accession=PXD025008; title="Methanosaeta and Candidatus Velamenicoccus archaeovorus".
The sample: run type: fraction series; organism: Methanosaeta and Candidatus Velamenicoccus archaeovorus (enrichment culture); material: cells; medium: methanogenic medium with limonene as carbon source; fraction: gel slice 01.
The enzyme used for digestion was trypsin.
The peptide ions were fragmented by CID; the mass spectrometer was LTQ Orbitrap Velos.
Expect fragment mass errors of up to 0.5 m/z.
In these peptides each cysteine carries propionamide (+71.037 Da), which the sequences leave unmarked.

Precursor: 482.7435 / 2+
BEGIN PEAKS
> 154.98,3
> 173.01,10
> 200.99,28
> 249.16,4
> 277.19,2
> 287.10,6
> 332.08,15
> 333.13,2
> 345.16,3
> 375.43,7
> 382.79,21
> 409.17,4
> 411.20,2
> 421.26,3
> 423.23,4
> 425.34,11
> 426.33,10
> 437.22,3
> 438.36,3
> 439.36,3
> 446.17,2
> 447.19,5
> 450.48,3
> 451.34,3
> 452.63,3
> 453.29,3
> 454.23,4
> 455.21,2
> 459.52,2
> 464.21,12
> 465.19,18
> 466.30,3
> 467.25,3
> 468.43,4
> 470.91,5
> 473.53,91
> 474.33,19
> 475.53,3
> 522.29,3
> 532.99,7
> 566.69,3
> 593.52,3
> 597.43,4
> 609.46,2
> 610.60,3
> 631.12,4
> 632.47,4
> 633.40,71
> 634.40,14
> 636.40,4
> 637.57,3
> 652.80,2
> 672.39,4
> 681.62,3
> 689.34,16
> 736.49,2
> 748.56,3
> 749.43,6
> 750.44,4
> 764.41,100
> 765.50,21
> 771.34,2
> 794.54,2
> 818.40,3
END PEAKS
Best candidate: AEMPFIEK, almost certain
Chemical formula: C44H69N9O13S
Monoisotopic mass: 963.4736 Da
Error: -1.1 ppm
Intensity explained: 63%
Backbone bonds with an ion: 4 of 7
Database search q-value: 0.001
Assigned peaks: a2 at 173.01 | b2 at 200.99 | b3 at 332.08 | y6 2+ at 382.79 | b4-H2O at 411.20 | precursor-H2O 2+ at 473.53 | y5 at 633.40 | y5 iso1 at 634.40 | b6 at 689.34 | y6 at 764.41 | y6 iso1 at 765.50 | b7 at 818.40